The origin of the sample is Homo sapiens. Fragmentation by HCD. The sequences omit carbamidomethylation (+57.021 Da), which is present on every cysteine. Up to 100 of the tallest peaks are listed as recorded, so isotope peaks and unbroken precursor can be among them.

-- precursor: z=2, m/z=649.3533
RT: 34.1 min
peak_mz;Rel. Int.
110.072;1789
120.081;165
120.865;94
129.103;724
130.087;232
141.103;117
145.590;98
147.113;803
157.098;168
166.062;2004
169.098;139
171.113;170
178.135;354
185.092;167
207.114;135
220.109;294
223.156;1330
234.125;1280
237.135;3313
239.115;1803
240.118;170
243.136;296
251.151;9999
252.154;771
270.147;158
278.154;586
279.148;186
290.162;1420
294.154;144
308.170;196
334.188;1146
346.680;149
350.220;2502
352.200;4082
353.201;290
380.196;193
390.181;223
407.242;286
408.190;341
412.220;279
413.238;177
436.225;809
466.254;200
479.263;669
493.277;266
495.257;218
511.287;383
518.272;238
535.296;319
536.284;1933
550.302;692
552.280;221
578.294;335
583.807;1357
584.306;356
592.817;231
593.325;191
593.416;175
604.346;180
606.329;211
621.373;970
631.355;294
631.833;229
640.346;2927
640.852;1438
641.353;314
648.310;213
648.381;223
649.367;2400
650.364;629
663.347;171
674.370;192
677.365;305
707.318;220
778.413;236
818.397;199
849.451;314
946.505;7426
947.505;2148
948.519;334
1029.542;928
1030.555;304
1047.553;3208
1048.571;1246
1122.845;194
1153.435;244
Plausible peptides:
- LHTPATAAVSAMK (0.99)
Modified residues: none | Theoretical neutral mass: 1296.6860 Da | Bonds covered: 10 of 12 | Protein: Beta-adducin (ADD2, P35612) | Location: 228-240 | Taxon: Homo sapiens | Order not fixed by the main ion series: L1-H2, S10-A11
Annotated peaks:
110.072  imm(H)
129.103  y1-18
130.087  y1-17
141.103  PA-28 internal
147.113  y1
169.098  PA internal
171.113  AV internal
223.156  a2
239.115  HT internal
240.118  HT internal iso1
251.151  b2
252.154  b2 iso1
270.147  TPA internal
278.154  y2
334.188  b3-18
352.200  b3
353.201  b3 iso1
412.220  PATAA internal
436.225  y4
466.254  b10-18(2+)
511.287  PATAAV internal
535.296  y5
583.807  y12-18(2+)
584.306  y12-18(2+) iso1
606.329  y6
640.346  precursor-18(2+)
640.852  precursor-18(2+) iso1
641.353  precursor-18(2+) iso2
674.370  b7-18
677.365  y7
778.413  y8
849.451  y9
946.505  y10
947.505  y10 iso1
1029.542  y11-18
1030.555  y11-18 iso1
1047.553  y11